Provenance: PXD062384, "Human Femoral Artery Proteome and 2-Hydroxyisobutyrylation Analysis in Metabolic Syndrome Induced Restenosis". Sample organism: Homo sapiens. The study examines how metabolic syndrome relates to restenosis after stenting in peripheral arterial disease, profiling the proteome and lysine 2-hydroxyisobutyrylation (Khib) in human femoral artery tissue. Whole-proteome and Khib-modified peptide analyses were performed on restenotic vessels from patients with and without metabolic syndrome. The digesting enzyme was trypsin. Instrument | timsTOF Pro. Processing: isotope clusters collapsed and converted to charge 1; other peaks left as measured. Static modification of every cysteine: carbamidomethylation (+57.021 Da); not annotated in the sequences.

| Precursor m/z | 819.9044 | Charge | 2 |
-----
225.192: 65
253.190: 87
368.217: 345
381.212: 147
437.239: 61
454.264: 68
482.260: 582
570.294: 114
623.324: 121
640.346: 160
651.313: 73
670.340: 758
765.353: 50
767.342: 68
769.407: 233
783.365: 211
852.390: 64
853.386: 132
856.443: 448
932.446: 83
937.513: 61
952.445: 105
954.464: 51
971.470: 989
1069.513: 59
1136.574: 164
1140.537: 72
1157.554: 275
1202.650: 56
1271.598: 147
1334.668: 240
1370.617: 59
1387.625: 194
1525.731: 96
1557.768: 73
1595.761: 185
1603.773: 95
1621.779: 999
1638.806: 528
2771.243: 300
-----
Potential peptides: {"(+26)-LLDNWDSVTSTFSK": "70%"}
Precursor neutral mass: 1637.794 Da
Ions assigned: 381.212 y3; 670.340 y6; 769.407 y7; 856.443 y8; 971.470 y9; 1271.598 y11; 253.190 b2; 368.217 b3; 482.260 b4; 783.365 b6; 1157.554 b10; 651.313 b5-NH3; 765.353 b6-H2O; 852.390 b7-H2O; 952.445 b8-NH3; 454.264 a4; 1638.806 prec